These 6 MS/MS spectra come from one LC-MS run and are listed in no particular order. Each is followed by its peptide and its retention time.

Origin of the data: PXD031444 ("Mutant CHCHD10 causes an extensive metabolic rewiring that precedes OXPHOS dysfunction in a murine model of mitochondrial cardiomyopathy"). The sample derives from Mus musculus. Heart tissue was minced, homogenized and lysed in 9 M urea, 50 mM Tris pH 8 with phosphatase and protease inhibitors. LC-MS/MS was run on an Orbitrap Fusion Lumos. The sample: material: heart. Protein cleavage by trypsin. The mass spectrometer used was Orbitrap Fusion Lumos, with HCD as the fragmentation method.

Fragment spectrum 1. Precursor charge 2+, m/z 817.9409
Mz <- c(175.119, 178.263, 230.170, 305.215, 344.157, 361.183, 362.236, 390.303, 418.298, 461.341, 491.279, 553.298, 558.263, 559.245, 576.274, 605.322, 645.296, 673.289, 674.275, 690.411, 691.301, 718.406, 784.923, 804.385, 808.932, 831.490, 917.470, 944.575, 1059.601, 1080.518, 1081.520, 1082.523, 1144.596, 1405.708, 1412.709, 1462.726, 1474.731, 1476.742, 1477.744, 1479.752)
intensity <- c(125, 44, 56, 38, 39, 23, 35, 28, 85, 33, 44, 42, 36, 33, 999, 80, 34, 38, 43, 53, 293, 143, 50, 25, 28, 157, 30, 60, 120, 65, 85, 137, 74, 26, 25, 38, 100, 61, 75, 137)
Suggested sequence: [+304.2071]-GEGGILIN[+0.9840]SQGER
Chance of being right: 99%
Other possibilities: none found
Peak identities:
| m/z | ion |
|---|---|
| 175.119 | y1 |
| 305.215 | intact tag |
| 344.157 | y3-17 |
| 361.183 | y3 |
| 362.236 | b1 |
| 491.279 | b2 |
| 558.263 | y5-18 |
| 559.245 | y5-17 |
| 576.274 | y5 |
| 605.322 | b4 |
| 673.289 | y6-18 |
| 674.275 | y6-17 |
| 690.411 | a5 |
| 691.301 | y6 |
| 718.406 | b5 |
| 804.385 | y7 |
| 808.932 | precursor-18^2 |
| 831.490 | b6 |
| 917.470 | y8 |
| 944.575 | b7 |
| 1059.601 | b8 |
| 1144.596 | y11 |
tR = 39.6 min

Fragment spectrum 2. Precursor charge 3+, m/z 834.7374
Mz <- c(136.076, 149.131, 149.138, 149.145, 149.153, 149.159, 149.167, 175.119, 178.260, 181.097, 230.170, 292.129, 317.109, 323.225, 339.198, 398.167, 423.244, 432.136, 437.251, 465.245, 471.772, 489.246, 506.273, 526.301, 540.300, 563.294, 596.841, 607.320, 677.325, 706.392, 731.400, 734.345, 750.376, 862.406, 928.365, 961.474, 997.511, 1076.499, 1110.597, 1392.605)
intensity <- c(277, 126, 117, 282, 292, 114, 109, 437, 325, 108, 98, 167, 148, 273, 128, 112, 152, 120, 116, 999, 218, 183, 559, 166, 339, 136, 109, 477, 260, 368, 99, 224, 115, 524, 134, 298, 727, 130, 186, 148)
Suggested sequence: [+304.2071]-C[+57.0215]PN[+0.9840]GQVDSNDIYQVTPAYR
Chance of being right: 95%
Other possibilities: none found
Peak identities:
| m/z | ion |
|---|---|
| 136.076 | imm. Y |
| 175.119 | y1 |
| 292.129 | internal YQ |
| 317.109 | internal DSN |
| 398.167 | internal PN[+0.9840]GQ |
| 432.136 | internal DSND |
| 437.251 | a1 |
| 465.245 | b1 |
| 489.246 | y4-17 |
| 506.273 | y4 |
| 607.320 | y5 |
| 677.325 | b3 |
| 706.392 | y6 |
| 734.345 | b4 |
| 862.406 | b5 |
| 961.474 | b6 |
| 997.511 | y8 |
| 1076.499 | b7 |
| 1110.597 | y9 |
| 1392.605 | b10 |
tR = 51.9 min

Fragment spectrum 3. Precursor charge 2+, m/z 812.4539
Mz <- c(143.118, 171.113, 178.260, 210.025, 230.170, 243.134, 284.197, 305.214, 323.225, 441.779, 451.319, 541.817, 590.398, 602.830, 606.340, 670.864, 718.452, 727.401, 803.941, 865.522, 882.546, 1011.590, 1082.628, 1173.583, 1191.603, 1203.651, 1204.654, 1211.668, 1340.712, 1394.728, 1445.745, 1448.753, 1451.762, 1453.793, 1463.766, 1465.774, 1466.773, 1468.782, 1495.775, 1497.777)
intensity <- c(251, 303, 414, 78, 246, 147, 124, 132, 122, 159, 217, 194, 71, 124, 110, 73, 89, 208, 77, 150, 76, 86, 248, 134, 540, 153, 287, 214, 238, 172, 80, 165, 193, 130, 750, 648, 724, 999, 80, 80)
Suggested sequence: AVLEEAEFQRK[+304.2071]
Chance of being right: 99%
Other possibilities: none found
Peak identities:
| m/z | ion |
|---|---|
| 143.118 | a2 |
| 171.113 | b2 |
| 284.197 | b3 |
| 305.214 | intact tag |
| 451.319 | y1 |
| 541.817 | y6^2 |
| 590.398 | y2-17 |
| 606.340 | y7^2 |
| 670.864 | y8^2 |
| 718.452 | y3-17 |
| 727.401 | y9^2 |
| 803.941 | precursor-17^2 |
| 865.522 | y4-17 |
| 882.546 | y4 |
| 1011.590 | y5 |
| 1082.628 | y6 |
| 1173.583 | b10 |
| 1211.668 | y7 |
| 1340.712 | y8 |
| 1453.793 | y9 |
tR = 35.0 min

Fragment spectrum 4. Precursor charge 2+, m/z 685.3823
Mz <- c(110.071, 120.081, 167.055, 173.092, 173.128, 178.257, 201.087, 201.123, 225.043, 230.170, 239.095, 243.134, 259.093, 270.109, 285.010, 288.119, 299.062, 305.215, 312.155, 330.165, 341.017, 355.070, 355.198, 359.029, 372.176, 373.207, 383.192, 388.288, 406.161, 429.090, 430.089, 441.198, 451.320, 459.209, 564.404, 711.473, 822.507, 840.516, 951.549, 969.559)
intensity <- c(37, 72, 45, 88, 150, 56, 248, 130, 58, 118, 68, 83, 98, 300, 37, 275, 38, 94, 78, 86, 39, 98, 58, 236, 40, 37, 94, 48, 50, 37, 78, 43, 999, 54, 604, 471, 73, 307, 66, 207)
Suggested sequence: AESLEEFIK[+304.2071]
Chance of being right: 99%
Other possibilities: none found
Peak identities:
| m/z | ion |
|---|---|
| 120.081 | imm. F |
| 173.092 | a2 |
| 173.128 | internal SL-28 |
| 201.087 | b2 |
| 201.123 | internal SL |
| 243.134 | internal LE |
| 259.093 | internal EE |
| 270.109 | b3-18 |
| 288.119 | b3 |
| 305.215 | intact tag |
| 312.155 | internal ESL-18 |
| 330.165 | internal ESL |
| 372.176 | internal LEE |
| 383.192 | b4-18 |
| 406.161 | internal EEF |
| 451.320 | y1 |
| 459.209 | internal ESLE |
| 564.404 | y2 |
| 711.473 | y3 |
| 822.507 | y4-18 |
| 840.516 | y4 |
| 951.549 | y5-18 |
| 969.559 | y5 |
tR = 63.5 min

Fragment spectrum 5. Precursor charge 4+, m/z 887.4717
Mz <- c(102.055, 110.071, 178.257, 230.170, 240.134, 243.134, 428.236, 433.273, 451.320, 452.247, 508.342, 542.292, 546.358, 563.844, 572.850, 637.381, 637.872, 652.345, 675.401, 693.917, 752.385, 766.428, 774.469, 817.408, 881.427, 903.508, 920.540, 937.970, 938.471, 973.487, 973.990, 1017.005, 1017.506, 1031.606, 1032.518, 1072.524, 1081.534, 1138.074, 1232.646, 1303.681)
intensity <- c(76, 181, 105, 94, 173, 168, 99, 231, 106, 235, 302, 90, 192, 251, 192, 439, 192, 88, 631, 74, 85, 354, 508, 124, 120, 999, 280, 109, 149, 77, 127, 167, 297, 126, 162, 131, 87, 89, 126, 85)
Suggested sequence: QLEVEK[+304.2071]LELQSALEEAEASLEHEEGK[+304.2071]
Chance of being right: 99%
Other possibilities: none found
Peak identities:
| m/z | ion |
|---|---|
| 102.055 | imm. E |
| 110.071 | imm. H |
| 243.134 | internal LE |
| 451.320 | y1 |
| 452.247 | y5^2 |
| 508.342 | y2 |
| 563.844 | b7-18^2 |
| 572.850 | b7^2 |
| 637.381 | y3 |
| 652.345 | y9^2 |
| 693.917 | b9^2 |
| 752.385 | y11^2 |
| 766.428 | y4 |
| 881.427 | y13^2 |
| 937.970 | y14^2 |
| 938.471 | y14^2 isotope |
| 973.487 | y15^2 |
| 973.990 | y15^2 isotope |
| 1017.005 | y16^2 |
| 1017.506 | y16^2 isotope |
| 1031.606 | b6 |
| 1072.524 | y17-17^2 |
| 1232.646 | y8 |
| 1303.681 | y9 |
tR = 106.2 min

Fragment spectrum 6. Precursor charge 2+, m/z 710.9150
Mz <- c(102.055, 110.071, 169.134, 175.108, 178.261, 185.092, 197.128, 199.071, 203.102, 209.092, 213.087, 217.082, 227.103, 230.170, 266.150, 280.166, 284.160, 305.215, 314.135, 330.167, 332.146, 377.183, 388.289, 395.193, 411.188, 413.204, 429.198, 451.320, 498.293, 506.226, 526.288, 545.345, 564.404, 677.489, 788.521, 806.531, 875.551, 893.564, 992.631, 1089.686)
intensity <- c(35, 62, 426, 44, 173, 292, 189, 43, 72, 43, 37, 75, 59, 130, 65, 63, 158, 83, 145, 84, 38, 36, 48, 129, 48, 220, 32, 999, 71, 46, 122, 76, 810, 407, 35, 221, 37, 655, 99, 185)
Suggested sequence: TTEPVSELLK[+304.2071]
Chance of being right: 99%
Other possibilities: none found
Peak identities:
| m/z | ion |
|---|---|
| 102.055 | imm. E |
| 169.134 | internal PV-28 |
| 175.108 | a2 |
| 185.092 | b2-18 |
| 197.128 | internal PV |
| 199.071 | internal SE-18 |
| 203.102 | b2 |
| 209.092 | internal EP-18 |
| 217.082 | internal SE |
| 227.103 | internal EP |
| 266.150 | internal PVS-18 |
| 284.160 | internal PVS |
| 305.215 | intact tag |
| 314.135 | b3-18 |
| 330.167 | internal SEL |
| 332.146 | b3 |
| 411.188 | b4-18 |
| 413.204 | internal EPVS |
| 429.198 | b4 |
| 451.320 | y1 |
| 526.288 | internal PVSEL |
| 545.345 | y7^2 |
| 564.404 | y2 |
| 677.489 | y3 |
| 788.521 | y4-18 |
| 806.531 | y4 |
| 875.551 | y5-18 |
| 893.564 | y5 |
| 992.631 | y6 |
| 1089.686 | y7 |
tR = 55.2 min